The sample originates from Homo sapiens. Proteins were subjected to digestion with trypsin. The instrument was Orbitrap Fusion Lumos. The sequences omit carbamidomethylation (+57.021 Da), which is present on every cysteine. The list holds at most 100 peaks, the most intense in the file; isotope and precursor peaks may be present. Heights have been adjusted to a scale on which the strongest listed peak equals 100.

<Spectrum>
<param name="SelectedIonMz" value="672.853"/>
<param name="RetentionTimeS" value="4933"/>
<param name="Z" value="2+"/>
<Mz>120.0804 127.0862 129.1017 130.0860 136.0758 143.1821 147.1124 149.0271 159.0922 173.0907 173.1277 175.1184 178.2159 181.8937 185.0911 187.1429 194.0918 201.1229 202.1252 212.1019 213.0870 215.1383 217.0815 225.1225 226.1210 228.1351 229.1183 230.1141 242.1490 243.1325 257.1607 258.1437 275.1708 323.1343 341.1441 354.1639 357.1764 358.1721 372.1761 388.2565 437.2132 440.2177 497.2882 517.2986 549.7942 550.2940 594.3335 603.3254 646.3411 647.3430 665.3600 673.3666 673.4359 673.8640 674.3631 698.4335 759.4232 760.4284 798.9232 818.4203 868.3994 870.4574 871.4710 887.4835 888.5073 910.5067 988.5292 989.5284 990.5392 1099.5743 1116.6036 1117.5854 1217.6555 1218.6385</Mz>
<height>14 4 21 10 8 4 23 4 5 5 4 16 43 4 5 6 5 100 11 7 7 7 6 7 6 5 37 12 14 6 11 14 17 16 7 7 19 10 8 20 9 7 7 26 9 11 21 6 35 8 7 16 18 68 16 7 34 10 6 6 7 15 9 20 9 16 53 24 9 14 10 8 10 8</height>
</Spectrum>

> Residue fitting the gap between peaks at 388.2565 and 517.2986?
That is a gap of 129.0421, so it matches glutamate (E) (residue mass 129.0426).

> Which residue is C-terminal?
K = lysine.

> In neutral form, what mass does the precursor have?
The m/z less the proton mass (1.00728), all multiplied by 2, is 1343.691 Da.

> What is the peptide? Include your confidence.
#1 DLQTQLEELQK	99%

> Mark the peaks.
129.10 [y1-H2O] | 130.09 [y1-NH3] | 147.11 [y1] | 201.12 [a2] | 202.13 [a2+i] | 212.10 [int(QT-H2O)] | 215.14 [int(LE-CO)] | 225.12 [int(LE-H2O)] | 229.12 [b2] | 230.11 [int(QT)] | 242.15 [int(LQ)] | 243.13 [int(LE)] | 257.16 [y2-H2O] | 258.14 [y2-NH3] | 275.17 [y2] | 354.16 [int(LEE-H2O)] | 357.18 [b3] | 358.17 [int(QTQ)] | 372.18 [int(LEE)] | 388.26 [y3] | 440.22 [b4-H2O] | 517.30 [y4] | 549.79 [y9-H2O(2+)] | 550.29 [y9-H2O(2+)+i] | 646.34 [y5] | 647.34 [y5+i] | 759.42 [y6] | 760.43 [y6+i] | 870.46 [y7-NH3] | 887.48 [y7] | 988.53 [y8] | 989.53 [y8+i] | 990.54 [y8+2i] | 1099.57 [y9-NH3] | 1116.60 [y9]

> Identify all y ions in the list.
y1, y2, y3, y4, y5, y6, y7, y8 and y9.

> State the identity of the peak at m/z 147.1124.
Ion y1 is the peak at m/z 147.1124: the last residue (K), charge 1+.

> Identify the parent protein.
Golgin subfamily A member 4 (GOLGA4, Q13439), residues 2076 to 2086.

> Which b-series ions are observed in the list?
b2 and b3.